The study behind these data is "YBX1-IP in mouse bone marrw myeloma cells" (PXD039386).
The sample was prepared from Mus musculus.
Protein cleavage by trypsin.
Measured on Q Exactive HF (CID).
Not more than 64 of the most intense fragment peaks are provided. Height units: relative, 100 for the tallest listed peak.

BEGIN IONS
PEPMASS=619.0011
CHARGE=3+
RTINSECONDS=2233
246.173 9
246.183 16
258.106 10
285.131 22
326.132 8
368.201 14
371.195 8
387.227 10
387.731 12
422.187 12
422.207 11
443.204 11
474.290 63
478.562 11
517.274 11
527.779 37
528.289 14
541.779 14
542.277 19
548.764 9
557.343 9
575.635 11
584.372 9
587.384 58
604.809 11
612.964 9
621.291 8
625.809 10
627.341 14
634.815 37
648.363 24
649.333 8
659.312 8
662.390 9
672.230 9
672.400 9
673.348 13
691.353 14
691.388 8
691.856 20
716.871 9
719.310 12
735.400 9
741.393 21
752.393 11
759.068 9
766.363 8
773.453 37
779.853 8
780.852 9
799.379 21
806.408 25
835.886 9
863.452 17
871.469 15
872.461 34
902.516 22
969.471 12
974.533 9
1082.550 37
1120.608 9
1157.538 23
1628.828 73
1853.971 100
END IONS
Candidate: ILFHHSFAEWLLDVK, very strong
Elemental formula: C91H131N21O21
Theoretical neutral mass: 1853.9828 Da
Bond coverage: 10 of 14
Protein: Ankyrin repeat domain 50 (Ankrd50, F7BE84)
Precursor neutral mass: 1853.981 Da
Stretches of unproven order: F7-A8, L12-D13, V14-K15
Peak assignments: 246.183 y2 | 368.201 b6²⁺ | 387.227 y6²⁺ | 443.204 int HSFA | 474.290 y4 | 541.779 b9²⁺ | 587.384 y5 | 625.809 b10-H2O²⁺ | 634.815 b10²⁺ | 648.363 b5 | 691.353 b11²⁺ | 691.856 b11²⁺+i | 735.400 b6 | 741.393 y12²⁺ | 773.453 y6 | 806.408 y13-NH3²⁺ | 871.469 y14²⁺ | 902.516 y7 | 1082.550 b9 | 1120.608 y9 | 1628.828 y13